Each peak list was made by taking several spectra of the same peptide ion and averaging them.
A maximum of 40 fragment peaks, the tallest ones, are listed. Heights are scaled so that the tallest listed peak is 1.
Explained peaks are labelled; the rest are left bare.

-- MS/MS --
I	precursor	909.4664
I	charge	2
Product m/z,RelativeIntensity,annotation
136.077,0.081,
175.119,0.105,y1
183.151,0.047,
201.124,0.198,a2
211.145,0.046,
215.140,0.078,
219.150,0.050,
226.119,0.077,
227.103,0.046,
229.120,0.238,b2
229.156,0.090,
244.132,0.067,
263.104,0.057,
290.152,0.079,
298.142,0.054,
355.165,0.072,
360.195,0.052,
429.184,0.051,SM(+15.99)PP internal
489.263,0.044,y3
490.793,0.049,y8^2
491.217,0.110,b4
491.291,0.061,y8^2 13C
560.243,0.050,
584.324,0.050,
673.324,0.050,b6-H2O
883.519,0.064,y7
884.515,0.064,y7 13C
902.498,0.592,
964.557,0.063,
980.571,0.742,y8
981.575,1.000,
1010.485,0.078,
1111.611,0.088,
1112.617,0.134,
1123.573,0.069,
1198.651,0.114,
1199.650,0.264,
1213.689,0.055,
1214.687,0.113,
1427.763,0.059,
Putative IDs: {"DLFDLSM(+15.99)PPALIQWR": "strong"}
Theoretical neutral mass: 1816.9182 Da
Intensity explained: 33%
Cleavages seen: 6 of 14

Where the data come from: Organism of origin: Escherichia coli. Fragmentation was carried out by HCD.